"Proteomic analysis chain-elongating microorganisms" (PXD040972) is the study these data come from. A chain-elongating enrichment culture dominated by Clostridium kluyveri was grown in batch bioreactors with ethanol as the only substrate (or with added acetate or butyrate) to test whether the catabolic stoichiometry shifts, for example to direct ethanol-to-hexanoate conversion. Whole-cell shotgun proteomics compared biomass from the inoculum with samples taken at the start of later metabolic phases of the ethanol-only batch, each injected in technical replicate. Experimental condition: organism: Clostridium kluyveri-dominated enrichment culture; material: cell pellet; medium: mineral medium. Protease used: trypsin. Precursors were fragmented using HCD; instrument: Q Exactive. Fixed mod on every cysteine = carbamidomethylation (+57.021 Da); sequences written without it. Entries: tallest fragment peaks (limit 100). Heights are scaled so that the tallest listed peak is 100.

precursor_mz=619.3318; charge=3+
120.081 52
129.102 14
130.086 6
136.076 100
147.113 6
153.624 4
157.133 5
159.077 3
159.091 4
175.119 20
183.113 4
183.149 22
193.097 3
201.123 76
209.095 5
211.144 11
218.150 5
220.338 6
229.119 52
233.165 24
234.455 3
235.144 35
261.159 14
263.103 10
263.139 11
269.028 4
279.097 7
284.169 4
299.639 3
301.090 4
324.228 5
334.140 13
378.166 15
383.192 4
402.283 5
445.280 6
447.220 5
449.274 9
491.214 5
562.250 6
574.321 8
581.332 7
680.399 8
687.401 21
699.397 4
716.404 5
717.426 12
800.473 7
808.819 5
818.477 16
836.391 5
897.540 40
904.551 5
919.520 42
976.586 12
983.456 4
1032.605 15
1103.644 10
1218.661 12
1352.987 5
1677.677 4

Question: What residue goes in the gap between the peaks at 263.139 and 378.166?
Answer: Difference 115.027, in line with aspartate (D) (residue mass 115.027).

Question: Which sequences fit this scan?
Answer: VYDLFDAITTVSEVKR (99%)

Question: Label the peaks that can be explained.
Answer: 120.081 immonium F; 136.076 immonium Y; 175.119 y1; 183.113 internal TV-H2O; 201.123 internal TV; 229.119 internal DL; 233.165 internal LF-CO; 235.144 a2; 261.159 internal LF; 263.103 internal FD; 263.139 b2; 279.097 internal YD; 334.140 internal FDA; 378.166 b3; 402.283 y3; 491.214 internal DLFD; 717.426 y6; 818.477 y7; 919.520 y8; 1032.605 y9; 1103.644 y10; 1218.661 y11

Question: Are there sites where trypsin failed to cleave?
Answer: 1, namely after K15.

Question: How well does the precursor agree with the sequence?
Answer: m/z (calc) = 619.3315; error = +0.5 ppm.